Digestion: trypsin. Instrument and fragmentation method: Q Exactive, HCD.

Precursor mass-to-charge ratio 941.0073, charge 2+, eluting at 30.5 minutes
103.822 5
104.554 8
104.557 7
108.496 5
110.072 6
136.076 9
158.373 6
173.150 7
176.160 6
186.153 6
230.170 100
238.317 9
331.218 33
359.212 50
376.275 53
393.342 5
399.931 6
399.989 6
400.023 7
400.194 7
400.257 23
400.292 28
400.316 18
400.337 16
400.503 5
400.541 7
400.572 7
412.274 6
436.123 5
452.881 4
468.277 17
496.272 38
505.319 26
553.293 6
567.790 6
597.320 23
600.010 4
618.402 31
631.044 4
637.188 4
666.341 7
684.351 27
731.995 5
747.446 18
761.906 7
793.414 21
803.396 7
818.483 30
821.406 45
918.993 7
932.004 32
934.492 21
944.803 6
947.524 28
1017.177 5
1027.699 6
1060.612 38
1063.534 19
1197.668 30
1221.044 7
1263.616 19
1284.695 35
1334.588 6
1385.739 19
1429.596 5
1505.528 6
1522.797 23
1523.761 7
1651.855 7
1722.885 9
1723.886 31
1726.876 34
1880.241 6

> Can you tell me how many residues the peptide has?
12 residues.

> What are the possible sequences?
(tmt)-EHTSHLEAELEK(tmt)
Conf.: firm, 99%

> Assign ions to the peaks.
imm H = 110.072 | whole tag = 230.170 | a1 = 331.218 | b1 = 359.212 | y1 = 376.275 | a2 = 468.277 | b2 = 496.272 | y2 = 505.319 | b8^2 = 567.790 | b3 = 597.320 | y3 = 618.402 | b4-H2O = 666.341 | b4 = 684.351 | y4 = 747.446 | y11^2 = 761.906 | a5 = 793.414 | b5-H2O = 803.396 | y5 = 818.483 | b5 = 821.406 | p-H2O^2 = 932.004 | b6 = 934.492 | y6 = 947.524 | y7 = 1060.612 | b7 = 1063.534 | y8 = 1197.668 | b9 = 1263.616 | y9 = 1284.695 | y10 = 1385.739 | y11 = 1522.797